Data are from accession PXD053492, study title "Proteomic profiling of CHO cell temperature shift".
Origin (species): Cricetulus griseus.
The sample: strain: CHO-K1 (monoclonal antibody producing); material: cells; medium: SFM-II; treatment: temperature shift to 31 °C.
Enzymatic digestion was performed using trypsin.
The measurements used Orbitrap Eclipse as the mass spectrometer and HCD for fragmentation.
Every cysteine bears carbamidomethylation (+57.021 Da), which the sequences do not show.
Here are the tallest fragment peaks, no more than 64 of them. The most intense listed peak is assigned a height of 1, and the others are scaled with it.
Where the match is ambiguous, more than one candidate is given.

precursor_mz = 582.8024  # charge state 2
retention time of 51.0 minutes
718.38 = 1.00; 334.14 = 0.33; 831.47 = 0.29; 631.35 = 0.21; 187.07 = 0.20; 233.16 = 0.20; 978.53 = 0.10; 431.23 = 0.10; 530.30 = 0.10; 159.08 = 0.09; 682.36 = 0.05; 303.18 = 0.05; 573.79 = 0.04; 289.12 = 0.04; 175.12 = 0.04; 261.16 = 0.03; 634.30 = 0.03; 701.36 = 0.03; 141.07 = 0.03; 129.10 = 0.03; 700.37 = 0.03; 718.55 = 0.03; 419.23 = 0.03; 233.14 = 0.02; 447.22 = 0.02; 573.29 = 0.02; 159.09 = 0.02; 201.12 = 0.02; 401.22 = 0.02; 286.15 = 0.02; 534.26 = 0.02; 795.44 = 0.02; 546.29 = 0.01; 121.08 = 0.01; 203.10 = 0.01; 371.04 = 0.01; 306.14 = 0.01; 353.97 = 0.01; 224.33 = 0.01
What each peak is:
ion	m/z
a2	159.08
y1	175.12
b2	187.07
internal-IS	201.12
internal-FI-CO	233.16
internal-FI	261.16
y2-NH3	286.15
y2	303.18
a3	306.14
b3	334.14
a4	419.23
y3	431.23
b4	447.22
y4	530.30
b5	534.26
y5	631.35
y6-H2O	700.37
y6-NH3	701.36
y6	718.38
y7	831.47
y8	978.53
Suggested sequence: GEFISTVQQR [99%]
Modifications: none | Mass error: -2.8 ppm | Share of listed intensity explained: 87% | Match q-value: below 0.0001 | From protein: Malate dehydrogenase (Mdh1, G3HDQ2) | Residues: 221-230 | Measured neutral mass: 1163.590 Da | Order taken from the database: G1-E2